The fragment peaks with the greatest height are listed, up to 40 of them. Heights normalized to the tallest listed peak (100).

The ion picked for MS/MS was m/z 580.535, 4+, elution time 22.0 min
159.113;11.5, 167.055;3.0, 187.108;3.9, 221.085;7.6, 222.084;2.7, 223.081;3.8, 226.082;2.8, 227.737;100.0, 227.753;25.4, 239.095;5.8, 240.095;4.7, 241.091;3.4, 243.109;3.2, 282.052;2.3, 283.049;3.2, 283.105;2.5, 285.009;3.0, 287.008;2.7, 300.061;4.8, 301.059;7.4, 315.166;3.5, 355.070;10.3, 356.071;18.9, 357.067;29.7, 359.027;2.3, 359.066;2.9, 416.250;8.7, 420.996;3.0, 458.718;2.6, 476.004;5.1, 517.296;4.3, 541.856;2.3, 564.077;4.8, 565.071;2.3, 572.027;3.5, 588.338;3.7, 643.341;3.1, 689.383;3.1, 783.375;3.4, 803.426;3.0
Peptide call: SVQTNLGQNQGSSSQNTATPTAK, 90%
PTMs: none | Chemical formula: C92H155N31O39 | Monoisotopic mass: 2318.1098 Da | Share of listed intensity explained: 14% | Bond coverage: 8 of 22 | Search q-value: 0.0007 | Observed mass: 2318.111 Da | Stretches of unproven order: S1-V2, T4-L6, G7-Q15, P20-K23
Fragment assignments:
y4 416.250
y5 +T 517.296
y6 +A 588.338
y7 +T 689.383
y8 +N 803.426
b2 +SV 187.108
b3 +Q 315.166
b6 +TNL 643.341
a2 159.113

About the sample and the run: The proteins had been digested by trypsin. The spectra were recorded with HCD fragmentation.